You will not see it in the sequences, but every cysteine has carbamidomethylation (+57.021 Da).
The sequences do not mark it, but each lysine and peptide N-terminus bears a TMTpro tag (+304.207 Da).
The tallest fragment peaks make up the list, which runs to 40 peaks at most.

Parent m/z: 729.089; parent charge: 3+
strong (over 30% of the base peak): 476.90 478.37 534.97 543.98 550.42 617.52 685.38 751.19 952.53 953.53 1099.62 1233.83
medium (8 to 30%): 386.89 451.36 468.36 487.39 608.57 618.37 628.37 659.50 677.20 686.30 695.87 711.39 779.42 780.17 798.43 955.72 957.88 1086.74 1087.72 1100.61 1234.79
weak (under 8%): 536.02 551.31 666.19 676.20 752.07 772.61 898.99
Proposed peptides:
* LQILNSIFPGIGCPVPR (very high, 99%)
PTMs: only the fixed ones
Elemental formula: C94[13C]7H166N24[15N]2O25S
Matched intensity: 77%
Bonds covered: 11 of 16
Source protein: E3 ubiquitin-protein ligase MARCHF5 (MARCHF5, Q9NX47)
Organism: Homo sapiens
Stretches of unproven order: L1-I3, N5-S6, P14-V15, P16-R17
Interpreted peaks: 468.36 y4, 628.37 y5, 685.38 y6, 798.43 y7, 952.53 y9, 476.90 y9++, 1099.62 y10, 550.42 y10++, 659.50 b3, 772.61 b4, 386.89 b4++, 487.39 b6++, 1086.74 b7, 543.98 b7++, 1233.83 b8, 617.52 b8++, 666.19 b9++, 751.19 b11++, 779.42 b12++, 957.88 b15++, 451.36 y4-NH3, 955.72 b6-H2O, 608.57 b8-H2O++, 898.99 b14-H2O++, 686.30 y6 M+1, 953.53 y9 M+1, 1087.72 b7 M+1, 1100.61 y10 M+1, 1234.79 b8 M+1

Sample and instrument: organism=Homo sapiens. Conditions of this sample: material: retina (macular punch inferior to fovea); mixed in multiplex: post-mortem interval 12 h and 18 h, 7 donors; fraction: high pH fraction 50% acetonitrile. The proteins were cleaved with trypsin. How were the spectra acquired? On Orbitrap Eclipse, using CID. Fragment m/z values are accurate only to about 0.5.